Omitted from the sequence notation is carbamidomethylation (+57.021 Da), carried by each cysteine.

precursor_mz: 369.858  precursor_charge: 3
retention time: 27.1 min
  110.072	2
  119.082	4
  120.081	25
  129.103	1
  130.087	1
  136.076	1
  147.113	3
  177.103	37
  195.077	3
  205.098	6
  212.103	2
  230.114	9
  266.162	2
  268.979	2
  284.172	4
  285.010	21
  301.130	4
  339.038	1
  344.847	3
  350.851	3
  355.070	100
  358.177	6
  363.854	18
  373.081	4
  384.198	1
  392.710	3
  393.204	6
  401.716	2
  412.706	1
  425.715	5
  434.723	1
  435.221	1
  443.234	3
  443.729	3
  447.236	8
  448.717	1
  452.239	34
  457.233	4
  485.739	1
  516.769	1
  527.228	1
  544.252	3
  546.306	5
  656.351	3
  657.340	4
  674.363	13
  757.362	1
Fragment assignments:
y1+	147.113
y2+	284.172
y3+	447.236
y4+	546.306
y5+	674.363
y6++	401.716
y7++	452.239
y8+++	350.851
b2+	205.098
y1-H2O+	129.103
y1-NH3+	130.087
y2-H2O+	266.162
y5-NH3+	657.340
y6-NH3++	393.204
y7-H2O++	443.234
y7-NH3++	443.729
y8-H2O++	516.769
b5-H2O+	544.252
a2+	177.103
precursor-H2O+++	363.854
internal TQ-H2O	212.103
internal TQ	230.114
internal YH	301.130
imm. H	110.072
imm. F	120.081
imm. Y	136.076
Proposed peptide: GFTQQVYHK
Conf.: 99%
Modified residues: none
Formula: C51H74N14O14
Theoretical neutral mass: 1106.5509 Da
Explained intensity: 54%
Cleavages seen: 8 of 8
From protein: La-related protein 1B (LARP1B, Q659C4)
Organism: Homo sapiens
Precursor neutral mass: 1106.552 Da
Residues whose order the peaks leave open: none

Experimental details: The biological material was derived from Homo sapiens. The experiment used HCD for fragmentation.